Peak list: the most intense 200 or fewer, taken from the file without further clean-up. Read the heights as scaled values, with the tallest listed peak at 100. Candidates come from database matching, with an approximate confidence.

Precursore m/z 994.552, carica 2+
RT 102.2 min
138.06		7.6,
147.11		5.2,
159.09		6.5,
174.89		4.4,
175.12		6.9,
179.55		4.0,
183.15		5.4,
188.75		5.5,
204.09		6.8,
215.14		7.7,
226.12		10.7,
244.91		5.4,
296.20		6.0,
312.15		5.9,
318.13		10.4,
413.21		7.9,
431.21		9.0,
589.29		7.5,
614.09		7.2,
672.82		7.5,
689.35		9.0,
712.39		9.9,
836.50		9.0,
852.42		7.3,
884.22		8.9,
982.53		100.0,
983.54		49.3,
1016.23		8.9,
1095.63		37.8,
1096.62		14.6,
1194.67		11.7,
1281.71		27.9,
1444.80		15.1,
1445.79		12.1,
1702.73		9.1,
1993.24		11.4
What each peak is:
| m/z | ion |
|---|---|
| 175.12 | y1 |
| 215.14 | internal TL |
| 318.13 | b3 |
| 413.21 | b4-18 |
| 431.21 | b4 |
| 689.35 | b6-18 |
| 982.53 | y9 |
| 983.54 | y9+i |
| 1095.63 | y10 |
| 1194.67 | y11 |
| 1281.71 | y12 |
| 1444.80 | y13 |
| 1445.79 | y13+i |
Candidates:
  TDTLLYSVLPPSVANELR (fairly high)
Formula: C89H146N22O29 | Theoretical neutral mass: 1987.0626 Da | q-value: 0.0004 | Protein's organism: Mus musculus | Neutral mass: 1987.089 Da

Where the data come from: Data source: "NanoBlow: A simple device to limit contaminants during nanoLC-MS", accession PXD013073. The sample under study is from Mus musculus. Sample conditions: material: brain tryptic digest; dose: 100 ng peptide injected. For digestion, trypsin was used. Mass spectrometer: Q Exactive. Fragmentation method: HCD.